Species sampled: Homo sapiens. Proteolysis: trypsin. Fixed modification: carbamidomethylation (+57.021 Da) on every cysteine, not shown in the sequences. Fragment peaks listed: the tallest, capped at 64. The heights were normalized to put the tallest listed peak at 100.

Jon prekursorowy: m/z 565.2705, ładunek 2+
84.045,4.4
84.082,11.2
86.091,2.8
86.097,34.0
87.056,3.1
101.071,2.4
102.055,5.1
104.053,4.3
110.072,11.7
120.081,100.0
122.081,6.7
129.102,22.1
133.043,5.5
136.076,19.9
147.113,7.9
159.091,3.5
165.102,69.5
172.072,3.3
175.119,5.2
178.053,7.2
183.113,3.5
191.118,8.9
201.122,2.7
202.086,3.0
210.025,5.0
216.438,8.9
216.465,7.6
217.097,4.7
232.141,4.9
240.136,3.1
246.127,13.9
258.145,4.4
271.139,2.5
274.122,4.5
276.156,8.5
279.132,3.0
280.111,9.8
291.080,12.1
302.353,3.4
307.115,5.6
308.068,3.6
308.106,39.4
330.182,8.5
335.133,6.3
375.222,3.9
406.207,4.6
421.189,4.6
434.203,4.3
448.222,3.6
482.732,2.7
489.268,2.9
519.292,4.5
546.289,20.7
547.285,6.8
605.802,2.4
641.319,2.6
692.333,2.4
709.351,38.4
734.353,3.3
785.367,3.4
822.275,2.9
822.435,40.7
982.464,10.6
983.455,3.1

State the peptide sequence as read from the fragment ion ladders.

A precursor at m/z 565.2705 with charge 2+ means a neutral mass of 1128.526 Da.

Start at 19.018 (water plus a proton) and follow the y series from the C-terminus:
y1 147.113: +128.095 = K
y2 276.156: +129.043 = E
y3 375.222: +99.066 = V
y4 489.268: +114.046 = N
y5 546.289: +57.021 = G
y6 709.351: +163.062 = Y
y7 822.435: +113.084 = L/I
y8 982.464: +160.029 = C(+57.02)
Last y ion to whole peptide (MH+): 147.07 = F

b series | from N-terminus | start H+ (1.007):
b2 308.106: +307.099 = a gap that may be C(+57.02) + F (this step gives no order)
b3 421.189: +113.083 = L/I

FCLYGNVEK is the matched peptide, and its calculated mass is 1128.527 Da. These steps cannot tell L from I.

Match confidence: 0.99
What each peak is:
147.113,y1 +K
276.156,y2 +E
375.222,y3 +V
489.268,y4 +N
546.289,y5 +G
709.351,y6 +Y
822.435,y7 +L
982.464,y8 +C
308.106,b2 +FC
421.189,b3 +L
129.102,y1-H2O
258.145,y2-H2O
482.732,y8-H2O(2+)
280.111,a2
172.072,internal-GN
246.127,internal-CL-CO
271.139,internal-GNV
274.122,internal-CL
335.133,internal-YGN
434.203,internal-YGNV
448.222,internal-LYGN
84.045,Imm-E-H2O
84.082,Imm-K-NH3
86.097,Imm-L/I
87.056,Imm-N
102.055,Imm-E
120.081,Imm-F
133.043,Imm-C(cam)
136.076,Imm-Y